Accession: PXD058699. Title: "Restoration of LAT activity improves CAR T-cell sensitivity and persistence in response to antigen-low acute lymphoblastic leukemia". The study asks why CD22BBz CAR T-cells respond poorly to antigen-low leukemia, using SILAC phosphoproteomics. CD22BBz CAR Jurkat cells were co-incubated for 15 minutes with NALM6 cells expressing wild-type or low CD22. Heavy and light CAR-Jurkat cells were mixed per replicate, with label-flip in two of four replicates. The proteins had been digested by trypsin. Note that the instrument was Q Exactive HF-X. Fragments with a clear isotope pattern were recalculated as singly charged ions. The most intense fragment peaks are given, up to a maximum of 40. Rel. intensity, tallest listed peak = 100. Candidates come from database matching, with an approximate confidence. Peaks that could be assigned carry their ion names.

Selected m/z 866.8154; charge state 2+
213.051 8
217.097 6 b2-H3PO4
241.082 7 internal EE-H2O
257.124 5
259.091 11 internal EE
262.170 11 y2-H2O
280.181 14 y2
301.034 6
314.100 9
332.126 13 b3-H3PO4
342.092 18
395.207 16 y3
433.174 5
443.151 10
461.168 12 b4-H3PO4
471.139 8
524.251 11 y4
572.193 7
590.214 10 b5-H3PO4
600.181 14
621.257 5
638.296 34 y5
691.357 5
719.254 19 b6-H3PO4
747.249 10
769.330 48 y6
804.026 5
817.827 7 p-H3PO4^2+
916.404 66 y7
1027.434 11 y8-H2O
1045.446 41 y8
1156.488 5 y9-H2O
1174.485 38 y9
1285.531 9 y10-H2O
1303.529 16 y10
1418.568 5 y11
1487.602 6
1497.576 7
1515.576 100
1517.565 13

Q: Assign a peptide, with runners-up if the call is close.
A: FS(+79.97)DEEEFMNEDEK(+4.03)
How sure: 99%

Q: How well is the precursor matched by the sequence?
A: The calculated m/z comes out at 866.8153, for an error of +0.1 ppm.